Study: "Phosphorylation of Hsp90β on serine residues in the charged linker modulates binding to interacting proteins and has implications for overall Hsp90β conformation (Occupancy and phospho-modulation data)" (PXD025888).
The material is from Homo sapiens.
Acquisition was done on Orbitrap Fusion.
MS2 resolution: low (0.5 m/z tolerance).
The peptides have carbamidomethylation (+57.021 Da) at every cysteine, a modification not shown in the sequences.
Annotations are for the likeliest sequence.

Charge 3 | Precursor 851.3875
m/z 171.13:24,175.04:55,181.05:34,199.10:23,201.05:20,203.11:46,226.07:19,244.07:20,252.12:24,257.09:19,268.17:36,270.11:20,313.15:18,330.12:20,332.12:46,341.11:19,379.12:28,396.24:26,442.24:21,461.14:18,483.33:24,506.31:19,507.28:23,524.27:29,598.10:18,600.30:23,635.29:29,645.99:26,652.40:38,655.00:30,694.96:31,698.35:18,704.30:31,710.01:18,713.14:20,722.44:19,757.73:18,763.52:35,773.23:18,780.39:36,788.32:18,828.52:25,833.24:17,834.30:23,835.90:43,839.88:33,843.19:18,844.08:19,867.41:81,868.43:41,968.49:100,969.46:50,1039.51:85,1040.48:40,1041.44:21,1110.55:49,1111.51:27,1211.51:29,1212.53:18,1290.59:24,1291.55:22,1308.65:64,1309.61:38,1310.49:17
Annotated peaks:
y2: 268.17
y3: 396.24
y4: 524.27
y5: 652.40
y6: 780.39
y7: 867.41
y8: 968.49
y9: 1039.51
y10: 1110.55
y12: 1308.65
y12++: 655.00
y13++: 698.35
b2: 203.11
b3: 332.12
b4: 461.14
b16++: 757.73
b18++: 843.19
y4-H2O: 506.31
y4-NH3: 507.28
y12-H2O++: 645.99
b18-H2O++: 834.30
a2: 175.04
y5-NH3 or b6: 635.29
y11 or y24++: 1211.51
y7 isotope: 868.43
y8 isotope: 969.46
y9 isotope: 1040.48
y10 isotope: 1111.51
y12 isotope: 1309.61
Best match: MAEESSSSSSSSSPTAATSQQQQLK[Label:13C(6)15N(2)], secure
Modifications: a heavy SILAC label on K25
Theoretical neutral mass: 2551.1435 Da
Precursor error: -1.1 ppm
Explained intensity: 59%
Bonds covered: 14 of 24
Source protein: Cullin-4B (CUL4B, Q13620)
Protein positions: 134-158
Residues whose order the peaks leave open: M1-A2, P14-T15, L24-K25